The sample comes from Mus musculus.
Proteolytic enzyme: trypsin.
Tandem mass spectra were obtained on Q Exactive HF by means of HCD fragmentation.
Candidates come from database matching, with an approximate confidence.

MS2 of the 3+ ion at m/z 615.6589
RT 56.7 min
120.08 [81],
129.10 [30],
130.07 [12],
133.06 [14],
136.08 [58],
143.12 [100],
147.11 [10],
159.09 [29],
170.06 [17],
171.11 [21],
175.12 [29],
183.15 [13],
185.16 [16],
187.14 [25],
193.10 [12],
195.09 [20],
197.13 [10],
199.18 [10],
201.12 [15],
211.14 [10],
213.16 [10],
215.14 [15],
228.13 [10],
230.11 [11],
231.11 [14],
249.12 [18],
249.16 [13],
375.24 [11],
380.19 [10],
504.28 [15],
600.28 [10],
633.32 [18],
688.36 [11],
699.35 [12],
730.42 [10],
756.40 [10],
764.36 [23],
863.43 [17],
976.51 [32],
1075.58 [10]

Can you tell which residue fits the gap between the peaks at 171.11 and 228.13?
gap=57.02; residue=glycine (G); residue mass=57.02

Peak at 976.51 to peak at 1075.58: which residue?
The residue matching the gap of 99.07 is valine (V), residue mass 99.07.

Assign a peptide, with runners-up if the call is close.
{"GLGYLEHVLVMEEISR": "confident, 99%"}

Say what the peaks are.
175.12 y1
375.24 y3
764.36 y6
863.43 y7
976.51 y8
1075.58 y9
171.11 b2
228.13 b3
504.28 b5
143.12 a2
185.16 int VL-CO
201.12 int IS
213.16 int VL
231.11 int VM
380.19 int LEH
136.08 imm Y

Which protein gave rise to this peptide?
Isovaleryl-CoA dehydrogenase, mitochondrial (Ivd, Q9JHI5), residues 103 to 118.